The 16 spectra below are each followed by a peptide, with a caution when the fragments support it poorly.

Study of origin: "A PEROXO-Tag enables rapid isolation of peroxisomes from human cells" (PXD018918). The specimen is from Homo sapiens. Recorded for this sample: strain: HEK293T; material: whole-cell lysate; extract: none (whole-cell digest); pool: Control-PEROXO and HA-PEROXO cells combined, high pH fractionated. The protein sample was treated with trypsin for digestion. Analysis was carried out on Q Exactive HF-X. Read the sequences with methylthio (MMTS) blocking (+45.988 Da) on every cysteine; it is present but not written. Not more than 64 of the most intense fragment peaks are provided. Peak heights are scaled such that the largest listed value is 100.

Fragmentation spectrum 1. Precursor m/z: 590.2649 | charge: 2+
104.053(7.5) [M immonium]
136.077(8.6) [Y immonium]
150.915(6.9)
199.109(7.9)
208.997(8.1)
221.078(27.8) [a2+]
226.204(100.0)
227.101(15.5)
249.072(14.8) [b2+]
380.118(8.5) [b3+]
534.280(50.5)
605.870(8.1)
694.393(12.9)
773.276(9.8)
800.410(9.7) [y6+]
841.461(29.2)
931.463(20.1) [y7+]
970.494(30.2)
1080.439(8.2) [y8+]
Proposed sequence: VCMVYDLYK
Reliability: 90%

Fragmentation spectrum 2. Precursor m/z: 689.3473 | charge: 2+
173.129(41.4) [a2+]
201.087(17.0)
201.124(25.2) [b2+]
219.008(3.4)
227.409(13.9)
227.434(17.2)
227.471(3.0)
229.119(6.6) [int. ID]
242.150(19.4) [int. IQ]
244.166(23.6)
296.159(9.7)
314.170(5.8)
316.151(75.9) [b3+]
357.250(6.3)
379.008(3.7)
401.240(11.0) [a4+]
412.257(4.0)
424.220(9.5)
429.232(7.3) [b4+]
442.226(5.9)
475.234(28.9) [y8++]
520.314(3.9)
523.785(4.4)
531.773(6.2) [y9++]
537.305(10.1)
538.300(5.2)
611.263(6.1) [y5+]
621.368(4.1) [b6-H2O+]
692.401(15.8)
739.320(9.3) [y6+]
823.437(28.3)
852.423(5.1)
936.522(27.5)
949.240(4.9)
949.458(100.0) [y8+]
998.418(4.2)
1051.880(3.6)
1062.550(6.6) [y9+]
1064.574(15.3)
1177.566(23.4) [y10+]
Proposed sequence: SIDLPIQSSLCR
Reliability: 99%

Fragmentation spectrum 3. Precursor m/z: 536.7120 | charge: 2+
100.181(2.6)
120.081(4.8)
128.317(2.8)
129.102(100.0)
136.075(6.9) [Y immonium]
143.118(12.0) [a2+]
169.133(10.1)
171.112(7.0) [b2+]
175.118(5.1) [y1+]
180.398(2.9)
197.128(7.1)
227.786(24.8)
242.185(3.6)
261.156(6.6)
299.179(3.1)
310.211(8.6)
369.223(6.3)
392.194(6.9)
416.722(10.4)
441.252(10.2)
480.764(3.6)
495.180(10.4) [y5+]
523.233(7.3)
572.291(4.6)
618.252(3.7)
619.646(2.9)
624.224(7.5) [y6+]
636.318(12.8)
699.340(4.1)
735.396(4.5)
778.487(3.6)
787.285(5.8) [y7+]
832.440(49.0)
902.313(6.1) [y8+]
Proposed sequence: GLDYEGGGCR
Reliability: 99%

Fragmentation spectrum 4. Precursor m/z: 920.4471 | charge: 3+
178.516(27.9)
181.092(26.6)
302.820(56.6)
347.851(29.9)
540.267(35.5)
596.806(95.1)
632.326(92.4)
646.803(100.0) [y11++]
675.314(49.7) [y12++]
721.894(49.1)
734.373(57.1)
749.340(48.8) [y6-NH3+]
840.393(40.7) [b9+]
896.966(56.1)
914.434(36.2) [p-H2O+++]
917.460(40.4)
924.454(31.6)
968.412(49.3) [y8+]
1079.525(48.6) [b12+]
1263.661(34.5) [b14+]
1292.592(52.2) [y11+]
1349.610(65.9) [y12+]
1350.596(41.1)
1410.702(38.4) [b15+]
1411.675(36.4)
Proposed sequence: MPGTDAPGIPAALAFGPQVSDTLLDCR
Reliability: 60%

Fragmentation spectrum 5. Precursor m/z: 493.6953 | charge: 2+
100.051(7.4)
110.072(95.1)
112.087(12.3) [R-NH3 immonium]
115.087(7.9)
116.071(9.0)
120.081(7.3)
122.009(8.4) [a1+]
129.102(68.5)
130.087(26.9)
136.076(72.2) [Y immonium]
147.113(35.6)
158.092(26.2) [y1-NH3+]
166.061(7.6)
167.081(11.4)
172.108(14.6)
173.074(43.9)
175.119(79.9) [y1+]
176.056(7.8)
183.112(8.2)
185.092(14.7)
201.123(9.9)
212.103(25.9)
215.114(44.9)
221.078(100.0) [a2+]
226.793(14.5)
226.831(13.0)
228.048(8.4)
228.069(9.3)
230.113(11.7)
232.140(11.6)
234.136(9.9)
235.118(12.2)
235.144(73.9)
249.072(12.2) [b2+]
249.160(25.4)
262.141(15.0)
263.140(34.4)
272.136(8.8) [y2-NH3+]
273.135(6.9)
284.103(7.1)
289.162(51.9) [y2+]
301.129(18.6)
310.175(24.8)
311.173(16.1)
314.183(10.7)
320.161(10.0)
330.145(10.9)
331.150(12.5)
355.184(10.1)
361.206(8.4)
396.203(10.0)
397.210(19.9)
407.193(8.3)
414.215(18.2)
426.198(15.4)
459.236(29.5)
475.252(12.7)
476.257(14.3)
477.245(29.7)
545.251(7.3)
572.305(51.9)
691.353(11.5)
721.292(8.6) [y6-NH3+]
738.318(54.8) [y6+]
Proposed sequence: CVGNYDNR
Reliability: 90%

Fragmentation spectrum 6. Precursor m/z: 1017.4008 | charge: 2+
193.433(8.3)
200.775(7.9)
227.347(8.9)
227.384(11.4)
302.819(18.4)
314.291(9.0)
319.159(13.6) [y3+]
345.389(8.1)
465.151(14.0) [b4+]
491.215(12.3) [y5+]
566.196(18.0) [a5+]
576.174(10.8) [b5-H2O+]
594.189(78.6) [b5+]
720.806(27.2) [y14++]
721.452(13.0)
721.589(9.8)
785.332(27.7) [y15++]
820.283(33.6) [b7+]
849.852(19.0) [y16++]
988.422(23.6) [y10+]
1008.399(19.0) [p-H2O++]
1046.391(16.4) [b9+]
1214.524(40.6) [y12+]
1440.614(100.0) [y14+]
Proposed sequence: SCVEEPEPEPEAAEGDGDK
Reliability: 90%

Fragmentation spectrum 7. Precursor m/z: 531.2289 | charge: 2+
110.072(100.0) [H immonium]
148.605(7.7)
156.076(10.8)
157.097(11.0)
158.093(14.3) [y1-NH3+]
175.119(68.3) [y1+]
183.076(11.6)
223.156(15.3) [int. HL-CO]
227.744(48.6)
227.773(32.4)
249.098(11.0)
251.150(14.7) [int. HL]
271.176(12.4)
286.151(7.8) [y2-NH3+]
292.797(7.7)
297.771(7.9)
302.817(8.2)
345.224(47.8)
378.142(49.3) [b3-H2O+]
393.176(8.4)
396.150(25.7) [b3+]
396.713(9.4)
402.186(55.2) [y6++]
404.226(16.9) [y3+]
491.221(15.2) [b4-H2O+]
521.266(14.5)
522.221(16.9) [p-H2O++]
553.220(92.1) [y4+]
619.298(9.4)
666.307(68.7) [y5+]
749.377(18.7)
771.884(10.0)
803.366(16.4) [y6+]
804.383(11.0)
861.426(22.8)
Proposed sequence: EEHLCTQR
Reliability: 99%

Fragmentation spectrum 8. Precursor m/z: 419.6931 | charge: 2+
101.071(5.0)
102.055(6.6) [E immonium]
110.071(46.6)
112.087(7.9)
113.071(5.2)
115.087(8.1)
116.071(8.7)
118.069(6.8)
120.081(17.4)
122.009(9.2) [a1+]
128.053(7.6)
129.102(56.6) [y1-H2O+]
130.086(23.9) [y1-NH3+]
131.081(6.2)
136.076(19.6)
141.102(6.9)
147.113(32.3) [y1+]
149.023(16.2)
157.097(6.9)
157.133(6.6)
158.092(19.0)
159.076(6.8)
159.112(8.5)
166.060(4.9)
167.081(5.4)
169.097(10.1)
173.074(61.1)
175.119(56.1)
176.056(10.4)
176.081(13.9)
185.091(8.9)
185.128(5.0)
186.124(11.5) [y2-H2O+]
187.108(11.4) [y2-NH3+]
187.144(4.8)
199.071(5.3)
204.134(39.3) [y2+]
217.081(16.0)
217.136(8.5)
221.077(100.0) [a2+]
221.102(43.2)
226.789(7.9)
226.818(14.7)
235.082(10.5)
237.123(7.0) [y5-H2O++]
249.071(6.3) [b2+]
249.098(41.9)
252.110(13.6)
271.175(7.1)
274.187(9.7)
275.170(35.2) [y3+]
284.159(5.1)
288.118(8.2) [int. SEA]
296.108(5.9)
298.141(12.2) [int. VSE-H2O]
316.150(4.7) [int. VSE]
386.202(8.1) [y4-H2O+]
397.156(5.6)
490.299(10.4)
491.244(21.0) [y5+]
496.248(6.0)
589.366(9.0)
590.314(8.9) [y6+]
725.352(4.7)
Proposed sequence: CVVSEAGK
Reliability: 99%

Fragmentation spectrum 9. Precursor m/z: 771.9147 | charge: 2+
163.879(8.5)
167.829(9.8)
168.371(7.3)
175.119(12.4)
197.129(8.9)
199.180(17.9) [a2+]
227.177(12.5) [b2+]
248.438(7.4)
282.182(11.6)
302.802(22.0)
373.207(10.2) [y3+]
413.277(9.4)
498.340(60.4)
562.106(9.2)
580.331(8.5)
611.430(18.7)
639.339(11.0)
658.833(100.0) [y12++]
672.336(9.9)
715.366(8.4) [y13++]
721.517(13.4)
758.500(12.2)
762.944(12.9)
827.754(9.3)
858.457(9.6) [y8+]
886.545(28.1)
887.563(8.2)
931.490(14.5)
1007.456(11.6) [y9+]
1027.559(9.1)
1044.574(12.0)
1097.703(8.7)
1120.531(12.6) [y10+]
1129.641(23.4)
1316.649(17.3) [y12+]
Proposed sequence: ILPVLCGLTVDPEK
Reliability: 90%

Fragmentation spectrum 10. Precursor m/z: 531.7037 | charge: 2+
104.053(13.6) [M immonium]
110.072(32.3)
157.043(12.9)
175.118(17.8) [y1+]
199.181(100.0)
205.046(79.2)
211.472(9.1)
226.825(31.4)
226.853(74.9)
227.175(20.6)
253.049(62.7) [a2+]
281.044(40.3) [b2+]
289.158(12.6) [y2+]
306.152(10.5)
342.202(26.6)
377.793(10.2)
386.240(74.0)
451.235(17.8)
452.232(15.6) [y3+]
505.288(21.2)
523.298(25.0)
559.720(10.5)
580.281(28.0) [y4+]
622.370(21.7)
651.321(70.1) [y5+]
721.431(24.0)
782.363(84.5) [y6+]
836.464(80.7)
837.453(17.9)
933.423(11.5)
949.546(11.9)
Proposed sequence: CMMAQYNR
Reliability: 99%

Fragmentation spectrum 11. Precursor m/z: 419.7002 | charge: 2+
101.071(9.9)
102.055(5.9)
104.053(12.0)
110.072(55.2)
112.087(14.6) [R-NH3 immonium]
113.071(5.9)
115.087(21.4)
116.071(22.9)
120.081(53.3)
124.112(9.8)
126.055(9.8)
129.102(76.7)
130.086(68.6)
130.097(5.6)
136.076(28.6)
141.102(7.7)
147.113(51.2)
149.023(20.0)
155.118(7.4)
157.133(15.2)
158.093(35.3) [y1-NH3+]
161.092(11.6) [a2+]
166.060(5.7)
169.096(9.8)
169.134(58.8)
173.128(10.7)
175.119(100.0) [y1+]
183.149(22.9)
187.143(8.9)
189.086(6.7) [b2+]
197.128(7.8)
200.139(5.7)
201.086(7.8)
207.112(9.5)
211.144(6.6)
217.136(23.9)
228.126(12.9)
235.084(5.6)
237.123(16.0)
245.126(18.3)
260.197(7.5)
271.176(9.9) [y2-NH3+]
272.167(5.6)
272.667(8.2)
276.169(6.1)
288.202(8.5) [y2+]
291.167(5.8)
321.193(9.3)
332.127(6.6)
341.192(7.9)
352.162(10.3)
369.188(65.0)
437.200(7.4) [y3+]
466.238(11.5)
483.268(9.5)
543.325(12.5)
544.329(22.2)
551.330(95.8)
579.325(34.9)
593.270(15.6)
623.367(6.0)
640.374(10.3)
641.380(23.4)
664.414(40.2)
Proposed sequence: TSNVCIR
Reliability: 90%

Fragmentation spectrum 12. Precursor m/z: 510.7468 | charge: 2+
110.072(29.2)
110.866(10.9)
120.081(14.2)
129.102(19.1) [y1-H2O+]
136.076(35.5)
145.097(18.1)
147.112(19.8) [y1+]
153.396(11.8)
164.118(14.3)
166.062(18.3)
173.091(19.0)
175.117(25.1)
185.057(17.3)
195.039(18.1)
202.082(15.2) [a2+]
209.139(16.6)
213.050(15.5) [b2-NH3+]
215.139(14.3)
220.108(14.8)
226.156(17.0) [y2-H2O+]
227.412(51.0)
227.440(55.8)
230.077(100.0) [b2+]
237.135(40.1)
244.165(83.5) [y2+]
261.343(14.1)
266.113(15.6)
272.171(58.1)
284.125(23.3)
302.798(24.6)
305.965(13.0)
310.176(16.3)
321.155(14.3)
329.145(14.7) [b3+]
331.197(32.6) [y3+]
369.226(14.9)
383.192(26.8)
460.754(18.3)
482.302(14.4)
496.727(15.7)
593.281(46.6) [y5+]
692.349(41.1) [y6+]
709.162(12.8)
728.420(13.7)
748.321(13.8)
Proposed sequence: DNVVCLSPK
Reliability: 99%

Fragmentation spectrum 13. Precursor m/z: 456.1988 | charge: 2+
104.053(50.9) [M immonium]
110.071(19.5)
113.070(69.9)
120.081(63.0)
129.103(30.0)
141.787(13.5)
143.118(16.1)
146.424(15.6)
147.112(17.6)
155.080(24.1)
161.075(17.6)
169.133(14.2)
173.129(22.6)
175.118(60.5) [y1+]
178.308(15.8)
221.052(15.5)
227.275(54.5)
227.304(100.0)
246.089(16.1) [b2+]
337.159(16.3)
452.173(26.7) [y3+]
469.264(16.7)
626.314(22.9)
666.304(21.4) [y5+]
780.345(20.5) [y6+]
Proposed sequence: MNTIQCR
Reliability: 95%

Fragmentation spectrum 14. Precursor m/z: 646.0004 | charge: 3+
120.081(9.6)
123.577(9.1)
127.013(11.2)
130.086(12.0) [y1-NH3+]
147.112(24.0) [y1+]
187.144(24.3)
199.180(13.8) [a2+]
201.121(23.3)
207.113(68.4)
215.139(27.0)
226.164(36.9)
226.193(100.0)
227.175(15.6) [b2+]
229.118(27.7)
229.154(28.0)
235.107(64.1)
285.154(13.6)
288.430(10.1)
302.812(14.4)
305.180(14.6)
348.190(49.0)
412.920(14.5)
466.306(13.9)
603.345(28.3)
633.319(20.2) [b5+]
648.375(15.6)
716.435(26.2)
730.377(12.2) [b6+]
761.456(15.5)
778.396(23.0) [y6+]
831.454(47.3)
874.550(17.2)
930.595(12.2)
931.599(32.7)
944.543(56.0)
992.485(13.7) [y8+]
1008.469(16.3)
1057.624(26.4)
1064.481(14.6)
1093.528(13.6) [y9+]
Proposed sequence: LLQDYPITDVCQILQK
Reliability: 90%

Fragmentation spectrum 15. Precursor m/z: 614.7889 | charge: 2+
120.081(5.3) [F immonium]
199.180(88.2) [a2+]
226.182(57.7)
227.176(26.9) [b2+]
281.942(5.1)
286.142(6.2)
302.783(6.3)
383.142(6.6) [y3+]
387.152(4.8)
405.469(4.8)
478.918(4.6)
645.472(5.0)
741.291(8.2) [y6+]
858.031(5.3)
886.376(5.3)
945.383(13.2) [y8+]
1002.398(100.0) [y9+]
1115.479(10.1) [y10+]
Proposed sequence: LLGGFQETCSK
Reliability: 99%

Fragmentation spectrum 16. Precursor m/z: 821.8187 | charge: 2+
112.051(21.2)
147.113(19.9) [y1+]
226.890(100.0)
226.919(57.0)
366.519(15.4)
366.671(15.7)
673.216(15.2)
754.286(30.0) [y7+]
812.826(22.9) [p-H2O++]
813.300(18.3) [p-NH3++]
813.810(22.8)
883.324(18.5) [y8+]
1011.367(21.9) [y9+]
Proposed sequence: ISDSNDQESANCDAK
Reliability: 90%